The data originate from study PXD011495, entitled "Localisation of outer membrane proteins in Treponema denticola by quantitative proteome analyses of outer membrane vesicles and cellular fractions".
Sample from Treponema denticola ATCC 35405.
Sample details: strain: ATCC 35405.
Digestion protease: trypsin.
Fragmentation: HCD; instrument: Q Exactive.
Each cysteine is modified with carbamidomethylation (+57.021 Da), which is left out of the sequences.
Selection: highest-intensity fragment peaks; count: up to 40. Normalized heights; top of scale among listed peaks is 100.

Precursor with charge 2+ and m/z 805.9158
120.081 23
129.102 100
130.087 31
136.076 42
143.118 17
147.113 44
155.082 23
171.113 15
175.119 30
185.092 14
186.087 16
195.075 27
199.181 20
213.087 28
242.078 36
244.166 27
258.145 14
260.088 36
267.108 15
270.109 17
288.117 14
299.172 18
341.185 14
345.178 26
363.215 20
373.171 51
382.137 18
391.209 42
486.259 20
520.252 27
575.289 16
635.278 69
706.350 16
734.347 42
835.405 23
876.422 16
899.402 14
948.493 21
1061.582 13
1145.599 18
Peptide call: DSGLIILGHNEAM[Oxidation]PK, 0.99
Mods: oxidation on M13
Calculated mass: 1609.8134 Da
Error: +2.3 ppm
Bonds covered: 7 of 14
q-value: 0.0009
Source protein: Chemotaxis protein CheW (cheW-1, F7IUZ1)
Residues: 412-426
Organism: Treponema denticola
Neutral mass: 1609.817 Da
Residues the ladder does not order: D1-G3, G8-E11, A12-M13
Annotated peaks: 147.11: y1, 244.17: y2, 899.40: y8, 260.09: b3, 373.17: b4, 486.26: b5, 575.29: b11^2, 129.10: y1-H2O, 130.09: y1-NH3, 835.41: y8-CH4SO, 948.49: y9-CH4SO, 1061.58: y10-CH4SO, 242.08: b3-H2O, 345.18: a4, 258.15: int SGL